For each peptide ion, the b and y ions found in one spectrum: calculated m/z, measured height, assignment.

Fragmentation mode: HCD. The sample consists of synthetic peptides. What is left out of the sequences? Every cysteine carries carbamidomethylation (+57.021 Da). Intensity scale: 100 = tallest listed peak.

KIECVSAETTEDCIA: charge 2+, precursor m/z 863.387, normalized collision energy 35
203.139	46	y2
242.186	12	b2
363.170	18	y3
371.229	30	b3
459.223	7	b8^2+
509.747	12	b9^2+
531.260	27	b4
630.328	89	b5
717.360	34	b6
788.397	61	b7
917.440	100	b8
1018.487	58	b9
1119.535	25	b10
1248.578	14	b11
1363.605	32	b12
1523.635	6	b13

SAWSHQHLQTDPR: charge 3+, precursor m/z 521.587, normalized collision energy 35
159.076	5	b2
175.119	9	y1
272.172	100	y2
417.686	3	b7^2+
432.188	1	b4
433.728	1	y7^2+
474.228	4	b8^2+
488.246	2	y4
497.757	1	y8^2+
538.257	5	b9^2+
566.286	2	y9^2+
609.802	3	y10^2+
616.305	4	y5
646.294	8	b11^2+
697.305	2	b6
702.842	2	y11^2+
729.389	1	y6
834.364	4	b7
866.448	2	y7
947.448	8	b8
994.506	1	y8

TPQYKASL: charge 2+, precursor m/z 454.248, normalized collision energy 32
132.102	14	y1
199.108	11	b2
219.134	16	y2
290.171	1	y3
309.666	1	b5^2+
327.166	3	b3
345.184	2	b6^2+
355.198	1	y6^2+
388.701	2	b7^2+
403.724	100	y7^2+
418.266	16	y4
490.230	4	b4
581.329	28	y5
618.325	2	b5
689.362	2	b6
709.388	16	y6
776.394	2	b7
806.441	5	y7

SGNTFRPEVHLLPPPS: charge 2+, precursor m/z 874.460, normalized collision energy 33
203.103	29	y2
300.155	83	y3
360.151	1	b4
397.208	100	y4
563.275	31	b10^2+
619.817	12	b11^2+
663.321	4	b6
676.359	5	b12^2+
724.886	2	b13^2+
773.412	1	b14^2+
889.416	7	b8
988.485	15	b9
1125.544	7	b10
1238.628	17	b11
1351.712	45	b12
1448.765	1	b13

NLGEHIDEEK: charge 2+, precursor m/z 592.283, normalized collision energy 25
147.113	19	y1
228.134	68	b2
276.155	43	y2
285.156	10	b3
385.688	6	y6^2+
405.198	16	y3
414.198	11	b4
450.209	2	y7^2+
454.709	1	b8^2+
478.720	76	y8^2+
519.230	1	b9^2+
520.225	20	y4
535.262	58	y9^2+
551.257	12	b5
633.309	17	y5
664.341	11	b6
770.368	30	y6
779.368	14	b7
899.411	10	y7
908.411	25	b8
956.432	100	y8
1037.453	14	b9
1069.516	2	y9

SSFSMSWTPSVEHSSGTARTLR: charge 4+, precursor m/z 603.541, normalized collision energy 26
175.071	9	b2
175.119	5	y1
322.140	5	b3
409.172	8	b4
499.930	48	y14^3+
533.613	29	y15^3+
540.212	3	b5
595.639	14	y16^3+
607.815	5	y11^2+
624.650	31	y17^3+
657.350	3	y12^2+
668.330	25	y18^3+
697.341	19	y19^3+
700.866	9	y13^2+
746.364	5	y20^3+
749.392	100	y14^2+
799.916	40	y15^2+
892.956	17	y16^2+
936.472	16	y17^2+
1001.992	3	y18^2+

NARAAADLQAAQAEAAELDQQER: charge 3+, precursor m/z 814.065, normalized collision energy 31
175.119	19	y1
186.087	2	b2
304.162	12	y2
335.667	8	b7^2+
392.209	30	b8^2+
413.226	3	b4
432.220	14	y3
456.238	85	b9^2+
484.263	10	b5
491.757	100	b10^2+
527.275	32	b11^2+
530.257	2	y9^2+
555.300	12	b6
560.279	48	y4
591.305	18	b12^2+
626.823	58	b13^2+
670.327	69	b7
675.306	64	y5
691.345	10	b14^2+
726.863	7	b15^2+
762.382	5	b16^2+
783.411	41	b8
788.390	52	y6
826.903	2	b17^2+
883.445	4	b18^2+
911.469	53	b9
917.432	64	y7
982.506	37	b10
988.469	74	y8
1053.544	46	b11
1059.506	60	y9
1181.602	19	b12
1188.549	49	y10
1252.639	6	b13
1259.586	40	y11
1381.682	5	b14
1387.645	13	y12
1452.719	3	b15
1458.682	8	y13
1529.719	4	y14

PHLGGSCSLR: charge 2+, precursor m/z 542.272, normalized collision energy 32
175.119	7	y1
235.119	87	b2
348.203	9	b3
455.216	1	b9^2+
493.745	56	y9^2+
622.298	2	y5
679.319	8	y6
709.309	1	b7
736.341	76	y7
796.341	1	b8
849.425	100	y8
986.484	7	y9

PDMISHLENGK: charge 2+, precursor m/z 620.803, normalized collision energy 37
147.113	17	y1
204.134	20	y2
213.087	100	b2
318.177	21	y3
344.127	48	b3
392.701	3	y7^2+
447.220	15	y4
457.212	2	b4
514.763	2	y9^2+
544.244	2	b5
560.304	22	y5
572.277	5	y10^2+
681.302	8	b6
697.363	19	y6
784.395	42	y7
794.387	2	b7
897.479	13	y8
1028.519	11	y9
1143.546	11	y10